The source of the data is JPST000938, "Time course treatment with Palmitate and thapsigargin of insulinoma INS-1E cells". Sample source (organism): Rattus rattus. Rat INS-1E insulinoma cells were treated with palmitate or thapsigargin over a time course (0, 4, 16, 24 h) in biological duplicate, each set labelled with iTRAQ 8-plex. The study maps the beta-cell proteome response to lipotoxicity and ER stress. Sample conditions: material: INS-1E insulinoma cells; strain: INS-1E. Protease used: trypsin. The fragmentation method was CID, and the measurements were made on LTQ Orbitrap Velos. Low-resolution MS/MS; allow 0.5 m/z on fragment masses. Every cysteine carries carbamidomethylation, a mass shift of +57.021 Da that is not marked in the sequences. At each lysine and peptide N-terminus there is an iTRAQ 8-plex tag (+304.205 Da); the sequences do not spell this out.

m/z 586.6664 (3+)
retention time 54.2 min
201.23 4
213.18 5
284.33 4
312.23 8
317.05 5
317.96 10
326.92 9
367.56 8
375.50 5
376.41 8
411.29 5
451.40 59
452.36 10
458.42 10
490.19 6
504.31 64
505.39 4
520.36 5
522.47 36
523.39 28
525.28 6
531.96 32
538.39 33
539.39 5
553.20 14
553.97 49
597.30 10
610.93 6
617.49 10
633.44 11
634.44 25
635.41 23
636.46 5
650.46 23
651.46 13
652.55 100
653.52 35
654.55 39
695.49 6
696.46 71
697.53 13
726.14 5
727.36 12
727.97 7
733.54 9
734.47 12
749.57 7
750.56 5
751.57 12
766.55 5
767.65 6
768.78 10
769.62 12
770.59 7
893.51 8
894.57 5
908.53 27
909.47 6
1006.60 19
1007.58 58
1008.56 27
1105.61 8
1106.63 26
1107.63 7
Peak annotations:
451.40,y1 +K
538.39,y2 +S
652.55,y3 +N
326.92,y3(2+)
751.57,y4 +V
376.41,y4(2+)
531.96,y7(2+) +PDV
597.30,b2 +YE
696.46,b3 +V
908.53,b5 +PD
1007.58,b6 +V
504.31,b6(2+)
1106.63,b7 +V
553.97,b7(2+)
610.93,b8(2+) +N
654.55,b9(2+) +S
520.36,y2-18
634.44,y3-18
733.54,y4-18
734.47,y4-17
452.36,y1 13C
539.39,y2 13C
653.52,y3 13C
697.53,b3 13C
909.47,b5 13C
1008.56,b6 13C
1107.63,b7 13C
ID: YEVPDVVNSK, 99%
Modified residues: only the fixed ones; Molecular formula: C65[13C]14H128N18[15N]2O24; Monoisotopic mass: 1756.9821 Da; Precursor mass error: -2.7 ppm; Bonds covered: 7 of 9; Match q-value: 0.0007